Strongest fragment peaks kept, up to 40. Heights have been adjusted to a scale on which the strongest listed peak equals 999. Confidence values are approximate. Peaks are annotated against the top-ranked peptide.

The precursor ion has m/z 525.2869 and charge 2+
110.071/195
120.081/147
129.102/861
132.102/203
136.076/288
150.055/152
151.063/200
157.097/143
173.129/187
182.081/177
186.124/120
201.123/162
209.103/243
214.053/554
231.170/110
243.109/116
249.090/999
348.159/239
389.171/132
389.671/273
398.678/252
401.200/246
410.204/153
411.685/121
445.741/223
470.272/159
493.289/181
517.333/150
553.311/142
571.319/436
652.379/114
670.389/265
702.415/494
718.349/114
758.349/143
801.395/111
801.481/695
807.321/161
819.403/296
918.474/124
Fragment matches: y1 = 132.102, y2 = 231.170, GQG internal = 243.109, b2 = 249.090, b3 = 348.159, b8-H2O^2+ = 401.200, b8^2+ = 410.204, precursor-CH4SO^2+ = 493.289, y5 = 517.333, y7 = 702.415, b7 = 718.349, b8-H2O = 801.395, y8 = 801.481, b8 = 819.403, b9 = 918.474
Assignment: TM(ox)VGQGKTVI
Assignment confidence: near certain, 99%
PTMs: oxidation on M2
Calculated mass: 1048.5587 Da
Mass error: +0.5 ppm
Intensity explained: 42%
Backbone bonds with an ion: 6 of 9
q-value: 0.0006
Order not fixed by the main ion series: T1-M2, G4-Q5, G6-K7

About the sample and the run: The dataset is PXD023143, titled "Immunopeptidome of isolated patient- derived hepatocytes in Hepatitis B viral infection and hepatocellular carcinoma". Biological source: Homo sapiens. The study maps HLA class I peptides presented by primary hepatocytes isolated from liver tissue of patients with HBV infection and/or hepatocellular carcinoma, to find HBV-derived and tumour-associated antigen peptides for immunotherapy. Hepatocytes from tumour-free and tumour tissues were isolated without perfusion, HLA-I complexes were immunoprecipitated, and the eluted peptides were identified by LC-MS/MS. Sample details: extract: HLA-I bound peptides (immunoprecipitation). Was there a digestion step? No, the peptides were measured without protease treatment. For these measurements the instrument was Orbitrap Fusion Lumos and fragmentation was done by HCD.